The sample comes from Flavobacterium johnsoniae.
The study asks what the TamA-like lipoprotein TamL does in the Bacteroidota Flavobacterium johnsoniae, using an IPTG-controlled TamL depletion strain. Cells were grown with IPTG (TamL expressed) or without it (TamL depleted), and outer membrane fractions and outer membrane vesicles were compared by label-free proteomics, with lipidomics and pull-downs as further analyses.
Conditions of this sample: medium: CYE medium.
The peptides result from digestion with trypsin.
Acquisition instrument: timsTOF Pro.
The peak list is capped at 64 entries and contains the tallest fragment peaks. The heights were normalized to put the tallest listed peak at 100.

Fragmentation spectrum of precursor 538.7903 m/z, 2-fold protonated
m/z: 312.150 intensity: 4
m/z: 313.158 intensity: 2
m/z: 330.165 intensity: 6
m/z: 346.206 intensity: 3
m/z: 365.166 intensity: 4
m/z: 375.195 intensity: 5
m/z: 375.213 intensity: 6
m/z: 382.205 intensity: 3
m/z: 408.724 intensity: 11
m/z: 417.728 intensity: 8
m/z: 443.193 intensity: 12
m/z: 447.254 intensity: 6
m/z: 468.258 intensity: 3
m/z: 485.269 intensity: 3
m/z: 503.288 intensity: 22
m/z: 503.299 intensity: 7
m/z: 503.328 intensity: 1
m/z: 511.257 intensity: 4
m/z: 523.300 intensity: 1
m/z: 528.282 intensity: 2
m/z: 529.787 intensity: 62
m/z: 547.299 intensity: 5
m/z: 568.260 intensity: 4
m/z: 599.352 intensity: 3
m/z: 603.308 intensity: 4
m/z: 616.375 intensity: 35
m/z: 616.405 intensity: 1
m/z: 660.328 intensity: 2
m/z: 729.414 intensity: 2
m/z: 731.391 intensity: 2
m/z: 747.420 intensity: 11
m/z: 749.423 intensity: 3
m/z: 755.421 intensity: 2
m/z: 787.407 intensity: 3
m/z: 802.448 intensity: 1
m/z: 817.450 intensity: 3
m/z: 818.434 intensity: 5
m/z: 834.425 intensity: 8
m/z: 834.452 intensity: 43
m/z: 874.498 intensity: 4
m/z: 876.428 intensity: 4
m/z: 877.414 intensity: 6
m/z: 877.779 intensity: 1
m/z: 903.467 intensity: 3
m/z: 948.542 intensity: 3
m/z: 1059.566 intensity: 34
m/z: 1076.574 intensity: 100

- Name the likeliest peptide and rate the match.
  ELSMIKAER [very strong]

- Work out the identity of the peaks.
  312.150 -> b3-H2O, 330.165 -> b3, 375.195 -> y3, 408.724 -> y7-H2O^2, 417.728 -> y7^2, 443.193 -> b4-H2O, 503.299 -> y4, 529.787 -> p-H2O^2, 599.352 -> y5-NH3, 616.375 -> y5, 729.414 -> y6-H2O, 747.420 -> y6, 755.421 -> b7-H2O, 834.452 -> y7, 1076.574 -> p